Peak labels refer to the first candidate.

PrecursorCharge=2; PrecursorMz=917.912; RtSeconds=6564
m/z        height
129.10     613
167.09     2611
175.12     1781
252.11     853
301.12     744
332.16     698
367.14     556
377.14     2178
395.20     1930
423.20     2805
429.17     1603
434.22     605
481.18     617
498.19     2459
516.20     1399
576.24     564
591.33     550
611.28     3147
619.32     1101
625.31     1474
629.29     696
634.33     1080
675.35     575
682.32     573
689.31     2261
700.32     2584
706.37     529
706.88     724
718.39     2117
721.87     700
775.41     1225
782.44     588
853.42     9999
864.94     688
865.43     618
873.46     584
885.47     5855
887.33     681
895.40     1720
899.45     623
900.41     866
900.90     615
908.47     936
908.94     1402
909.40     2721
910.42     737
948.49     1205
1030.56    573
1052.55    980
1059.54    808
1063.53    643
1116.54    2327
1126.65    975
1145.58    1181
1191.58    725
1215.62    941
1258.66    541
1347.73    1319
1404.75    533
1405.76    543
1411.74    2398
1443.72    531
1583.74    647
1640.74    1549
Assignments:
  167.09 a1
  175.12 y1
  252.11 b2
  367.14 b3
  434.22 y3
  481.18 b4
  634.33 y5
  887.33 b7
  909.40 prec-NH3 2+
  948.49 y8
  1063.53 y9
  1191.58 y10
  1583.74 y13
  1640.74 y14
Best match: [Carbamidomethyl]-HGDNYQDNTVSLC[Carbamidomethyl]VR
Confidence: 55%
Other candidates: H[Carbamidomethyl]GDNYQDNTVSLC[Carbamidomethyl]VR 30%
Observed mass: 1833.809 Da

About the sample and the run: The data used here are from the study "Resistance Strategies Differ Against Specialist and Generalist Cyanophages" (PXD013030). The sample: organism: Synechococcus; treatment: cyanophage infection. The peptides result from digestion with trypsin. Recorded with HCD fragmentation (instrument: Q Exactive).